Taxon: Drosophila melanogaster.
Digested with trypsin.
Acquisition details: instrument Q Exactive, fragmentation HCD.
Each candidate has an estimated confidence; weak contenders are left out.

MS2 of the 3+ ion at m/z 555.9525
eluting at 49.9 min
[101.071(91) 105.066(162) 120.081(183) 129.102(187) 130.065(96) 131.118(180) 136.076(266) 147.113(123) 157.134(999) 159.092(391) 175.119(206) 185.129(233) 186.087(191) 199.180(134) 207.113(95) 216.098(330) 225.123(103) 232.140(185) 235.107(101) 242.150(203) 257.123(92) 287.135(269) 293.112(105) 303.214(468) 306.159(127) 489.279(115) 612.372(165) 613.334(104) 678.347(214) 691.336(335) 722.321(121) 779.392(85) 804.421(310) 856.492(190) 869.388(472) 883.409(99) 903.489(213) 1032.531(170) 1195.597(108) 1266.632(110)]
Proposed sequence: AISQAYEVLSDADKR (prob. 99%)
Share of listed intensity explained: 54%
Bonds covered: 10 of 14
Source protein: DnaJ-like-2, isoform A (Droj2, Q9VFV9)
Location: 47-61
Taxon: Drosophila melanogaster
Order not fixed by the main ion series: A1-I2, S3-Q4, S10-D11, A12-D13
What each peak is: 101.071 imm. Q, 136.076 imm. Y, 157.134 a(2), 175.119 y(1), 185.129 b(2), 207.113 int(AY-28), 216.098 int(SQ), 235.107 int(AY), 287.135 int(SQA), 293.112 int(YE), 303.214 y(2), 489.279 y(4), 691.336 y(6), 804.421 y(7), 903.489 y(8), 1032.531 y(9), 1195.597 y(10), 1266.632 y(11)